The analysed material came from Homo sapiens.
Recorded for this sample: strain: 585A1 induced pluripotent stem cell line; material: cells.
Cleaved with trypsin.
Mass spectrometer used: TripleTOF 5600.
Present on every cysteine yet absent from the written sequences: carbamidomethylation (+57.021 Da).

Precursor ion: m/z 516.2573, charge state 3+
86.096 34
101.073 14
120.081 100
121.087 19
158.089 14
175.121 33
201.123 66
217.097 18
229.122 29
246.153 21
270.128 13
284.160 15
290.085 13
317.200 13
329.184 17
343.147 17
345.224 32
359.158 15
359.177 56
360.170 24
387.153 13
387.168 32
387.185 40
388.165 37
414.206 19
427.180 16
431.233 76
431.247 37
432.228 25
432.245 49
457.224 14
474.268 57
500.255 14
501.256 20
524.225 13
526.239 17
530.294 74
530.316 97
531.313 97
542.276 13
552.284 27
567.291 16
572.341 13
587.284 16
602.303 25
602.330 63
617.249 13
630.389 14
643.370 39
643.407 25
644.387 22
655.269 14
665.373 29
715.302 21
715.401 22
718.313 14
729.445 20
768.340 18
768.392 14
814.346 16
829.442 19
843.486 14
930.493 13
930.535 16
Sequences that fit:
* DLECVTNLQEVAR (99%)
PTMs: only the fixed ones | Chemical formula: C63H107N19O24S | Calculated monoisotopic mass: 1545.7457 Da | Mass error: +2.8 ppm | Share of listed intensity explained: 25% | From protein: Lysosomal protective protein (CTSA, P10619) | Protein's organism: Homo sapiens
Peak assignments: 175.121 -> y1+, 246.153 -> y2+, 345.224 -> y3+, 474.268 -> y4+, 602.330 -> y5+, 715.401 -> y6+, 829.442 -> y7+, 930.493 -> y8+, 229.122 -> b2+, 617.249 -> b5+, 718.313 -> b6+, 814.346 -> b7-H2O+, 201.123 -> a2+, 329.184 -> internal TNL, 86.096 -> imm. L/I